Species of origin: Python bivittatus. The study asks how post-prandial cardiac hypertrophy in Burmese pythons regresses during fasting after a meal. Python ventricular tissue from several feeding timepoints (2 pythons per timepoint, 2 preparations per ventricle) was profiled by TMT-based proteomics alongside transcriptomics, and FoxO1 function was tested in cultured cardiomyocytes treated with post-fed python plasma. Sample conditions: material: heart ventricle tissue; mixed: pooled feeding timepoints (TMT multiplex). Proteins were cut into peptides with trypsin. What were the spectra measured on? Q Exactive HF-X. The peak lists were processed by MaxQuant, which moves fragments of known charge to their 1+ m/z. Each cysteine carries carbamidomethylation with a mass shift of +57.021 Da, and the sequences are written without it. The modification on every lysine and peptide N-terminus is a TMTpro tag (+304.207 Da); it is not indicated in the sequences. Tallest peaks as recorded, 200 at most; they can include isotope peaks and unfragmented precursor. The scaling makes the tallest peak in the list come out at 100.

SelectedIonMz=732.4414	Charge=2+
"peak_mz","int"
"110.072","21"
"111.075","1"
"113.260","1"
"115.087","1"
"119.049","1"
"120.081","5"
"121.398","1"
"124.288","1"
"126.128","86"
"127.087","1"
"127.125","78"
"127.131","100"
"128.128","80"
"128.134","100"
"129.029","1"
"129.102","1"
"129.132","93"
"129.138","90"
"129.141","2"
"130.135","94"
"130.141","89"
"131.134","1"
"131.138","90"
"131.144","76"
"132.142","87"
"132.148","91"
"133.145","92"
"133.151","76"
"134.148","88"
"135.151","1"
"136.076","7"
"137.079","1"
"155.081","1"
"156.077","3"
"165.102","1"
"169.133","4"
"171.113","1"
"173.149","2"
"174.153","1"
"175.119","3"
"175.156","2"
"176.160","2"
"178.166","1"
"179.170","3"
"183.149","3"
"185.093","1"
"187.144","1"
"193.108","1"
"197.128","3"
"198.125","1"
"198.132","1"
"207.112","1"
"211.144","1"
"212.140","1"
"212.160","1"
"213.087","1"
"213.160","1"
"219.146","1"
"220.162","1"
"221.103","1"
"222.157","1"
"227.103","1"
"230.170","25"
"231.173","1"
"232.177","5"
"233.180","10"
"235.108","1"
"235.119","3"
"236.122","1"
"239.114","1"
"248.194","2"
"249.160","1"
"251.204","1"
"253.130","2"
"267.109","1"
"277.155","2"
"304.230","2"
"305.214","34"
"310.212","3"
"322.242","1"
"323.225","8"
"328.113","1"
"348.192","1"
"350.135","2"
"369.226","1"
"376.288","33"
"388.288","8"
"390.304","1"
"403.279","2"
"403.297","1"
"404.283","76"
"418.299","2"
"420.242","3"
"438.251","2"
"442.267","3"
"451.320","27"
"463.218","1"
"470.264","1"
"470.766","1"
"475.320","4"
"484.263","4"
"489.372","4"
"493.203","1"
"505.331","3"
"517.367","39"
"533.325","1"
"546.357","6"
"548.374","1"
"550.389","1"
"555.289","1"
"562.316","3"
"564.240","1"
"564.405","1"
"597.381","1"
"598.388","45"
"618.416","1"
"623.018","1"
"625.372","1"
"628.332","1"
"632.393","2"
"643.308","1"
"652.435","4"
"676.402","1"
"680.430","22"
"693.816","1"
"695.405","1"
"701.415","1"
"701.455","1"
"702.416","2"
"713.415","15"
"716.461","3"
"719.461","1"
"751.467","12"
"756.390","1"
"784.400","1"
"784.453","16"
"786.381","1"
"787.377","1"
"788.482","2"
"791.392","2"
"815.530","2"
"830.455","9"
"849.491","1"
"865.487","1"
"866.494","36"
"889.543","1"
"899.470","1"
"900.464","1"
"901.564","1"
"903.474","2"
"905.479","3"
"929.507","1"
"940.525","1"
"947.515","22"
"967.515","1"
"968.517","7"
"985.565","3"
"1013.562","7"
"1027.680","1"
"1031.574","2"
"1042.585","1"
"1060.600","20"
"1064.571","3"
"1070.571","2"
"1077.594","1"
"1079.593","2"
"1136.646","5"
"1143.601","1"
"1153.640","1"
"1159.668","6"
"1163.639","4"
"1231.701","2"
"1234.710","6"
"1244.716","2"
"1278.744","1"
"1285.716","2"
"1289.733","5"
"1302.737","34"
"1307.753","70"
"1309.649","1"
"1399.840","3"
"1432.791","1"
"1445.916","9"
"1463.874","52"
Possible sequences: {"VIYADFK": "99%"}
Formula: C58[13C]14H112N10[15N]4O17; Cleavages seen: 6 of 6; Order not fixed by the main ion series: none
Ions assigned: tag reporter (127.131); tag reporter (128.134); tag reporter (130.135); tag reporter (129.132); tag reporter (133.145); tag reporter (132.148); tag reporter (129.138); tag reporter (131.138); tag reporter (130.141); tag reporter (134.148); tag reporter (132.142); tag reporter (126.128); tag reporter (128.128); tag reporter (127.125); tag reporter (133.151); b1 (404.283); tag reporter (131.144); precursor (1463.874); y2 (598.388); b2 (517.367); b5 (866.494); tag ion (305.214); a1 (376.288); y1 (451.320); b3 (680.430); y5 (947.515); y6 (1060.600); y4 (784.453); y3 (713.415); b4 (751.467); immonium Y (136.076); b6 (1013.562); immonium F (120.081); a3 (652.435); a2 (489.372); a6 (985.565); int(YAD) (350.135); int(IY) (277.155); tag reporter (129.141); int(IY-28) (249.160); int(IYAD) (463.218); y3-18 (695.405); y5-18 (929.507); tag reporter (131.134); immonium Y isotope (137.079); y6-18 (1042.585); int(IYA) (348.192); tag reporter (135.151); int(YA) (235.108); int(YA-28) (207.112)